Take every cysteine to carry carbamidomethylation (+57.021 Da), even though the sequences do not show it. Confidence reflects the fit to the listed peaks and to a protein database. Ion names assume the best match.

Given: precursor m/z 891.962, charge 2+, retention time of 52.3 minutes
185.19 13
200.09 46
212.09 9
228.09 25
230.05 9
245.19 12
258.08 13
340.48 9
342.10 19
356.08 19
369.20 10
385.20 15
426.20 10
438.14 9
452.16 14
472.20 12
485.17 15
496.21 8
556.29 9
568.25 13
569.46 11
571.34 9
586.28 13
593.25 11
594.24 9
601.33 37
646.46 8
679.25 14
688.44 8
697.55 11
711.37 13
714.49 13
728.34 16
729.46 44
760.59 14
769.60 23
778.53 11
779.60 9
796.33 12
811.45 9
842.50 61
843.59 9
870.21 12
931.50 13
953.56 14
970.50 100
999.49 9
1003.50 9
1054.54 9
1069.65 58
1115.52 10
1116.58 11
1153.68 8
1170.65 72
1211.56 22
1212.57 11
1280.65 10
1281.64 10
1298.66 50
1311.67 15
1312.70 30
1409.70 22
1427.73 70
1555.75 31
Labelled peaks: 185.19 = y1 +R(+10.01), 385.20 = y3 +LS, 601.33 = y5 +SE, 729.46 = y6 +Q, 842.50 = y7 +L, 970.50 = y8 +Q, 1069.65 = y9 +V, 1170.65 = y10 +T, 1298.66 = y11 +Q, 1427.73 = y12 +E, 1555.75 = y13 +Q, 778.53 = y13++, 228.09 = b2 +NL, 356.08 = b3 +Q, 485.17 = b4 +E, 1054.54 = b9, 496.21 = y4-H2O, 711.37 = y6-H2O, 1280.65 = y11-H2O, 1409.70 = y12-H2O, 796.33 = b7-NH3, 200.09 = a2, 714.49 = y12++ or b6, 843.59 = y7 isotope
Ranking: {"NLQEQTVQLQSELSR(+10.01)": "99%"}
Modified residues: a heavy SILAC label on R15; Chemical formula: C67[13C]6H125N19[15N]4O28; Matched intensity: 61%; Cleavages seen: 11 of 14; Protein match: Nucleoprotein TPR (TPR, P12270); Taxon: Homo sapiens; Measured neutral mass: 1781.909 Da; Residues whose order the peaks leave open: N1-L2, S11-E12, L13-S14

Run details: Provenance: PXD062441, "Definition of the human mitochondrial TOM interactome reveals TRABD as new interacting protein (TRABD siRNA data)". The sample is from Homo sapiens. Experimental condition: strain: HEK293 Flp-In T-REx; material: whole cell lysate; medium: SILAC DMEM high glucose with 10% dialyzed FBS; time: 72 h after siRNA transfection; silac mix: TRABD siRNA versus non-targeting siRNA. The peptides come from proteins digested with trypsin. Fragment spectra were generated by HCD and measured on Orbitrap Ascend. MS2 resolution: low (0.5 m/z tolerance).